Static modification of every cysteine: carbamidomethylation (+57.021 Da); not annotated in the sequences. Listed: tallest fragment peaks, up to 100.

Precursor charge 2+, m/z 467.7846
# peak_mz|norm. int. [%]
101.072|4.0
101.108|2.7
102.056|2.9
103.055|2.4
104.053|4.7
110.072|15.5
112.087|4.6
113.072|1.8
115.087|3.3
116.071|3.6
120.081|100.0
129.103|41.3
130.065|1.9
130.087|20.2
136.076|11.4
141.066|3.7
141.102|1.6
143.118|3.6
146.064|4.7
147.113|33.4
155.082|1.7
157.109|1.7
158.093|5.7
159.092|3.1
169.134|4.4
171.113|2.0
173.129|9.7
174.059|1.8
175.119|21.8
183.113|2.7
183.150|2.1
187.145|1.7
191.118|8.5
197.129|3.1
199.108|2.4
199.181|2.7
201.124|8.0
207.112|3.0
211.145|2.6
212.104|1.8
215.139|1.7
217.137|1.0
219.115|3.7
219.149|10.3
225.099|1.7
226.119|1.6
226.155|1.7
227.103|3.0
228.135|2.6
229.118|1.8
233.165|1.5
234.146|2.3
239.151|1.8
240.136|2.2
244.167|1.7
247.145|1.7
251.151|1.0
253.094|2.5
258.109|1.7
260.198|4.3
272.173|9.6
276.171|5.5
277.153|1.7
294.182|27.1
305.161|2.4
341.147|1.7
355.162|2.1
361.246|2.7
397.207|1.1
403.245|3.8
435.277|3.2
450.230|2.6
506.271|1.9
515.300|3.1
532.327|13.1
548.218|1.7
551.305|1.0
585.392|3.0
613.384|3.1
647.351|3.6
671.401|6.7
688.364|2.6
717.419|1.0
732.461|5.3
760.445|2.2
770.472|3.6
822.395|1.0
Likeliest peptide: FVRPLFR, probability 98%
Mods: none; Formula: C46H71N13O8; Cleavages seen: 5 of 6; Source protein: Leucine aminopeptidase 2 (ara-1, Q7S785); Location: 619-625; Species: Neurospora crassa; Residues whose order the peaks leave open: F1-V2
Assigned peaks: immonium R-NH3 = 112.087, immonium F = 120.081, y1-H2O = 157.109, y1-NH3 = 158.093, y1 = 175.119, a2 = 219.149, b2 = 247.145, y2-NH3 = 305.161, b3 = 403.245, y3 = 435.277, y4-NH3 = 515.300, y4 = 532.327, a5 = 585.392, b5 = 613.384, y5-NH3 = 671.401, a6 = 732.461, b6 = 760.445, y6-NH3 = 770.472

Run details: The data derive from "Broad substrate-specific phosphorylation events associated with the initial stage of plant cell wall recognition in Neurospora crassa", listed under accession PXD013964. The sample material stems from Neurospora crassa. The sample: strain: FGSC 2489; genotype: wild type; medium: Vogel's salts, pre-grown on 2% sucrose; treatment: D-galacturonic acid + L-rhamnose; dose: 1 mM each; time: 2 minute. The proteins were cleaved with trypsin. MS/MS acquired on Q Exactive.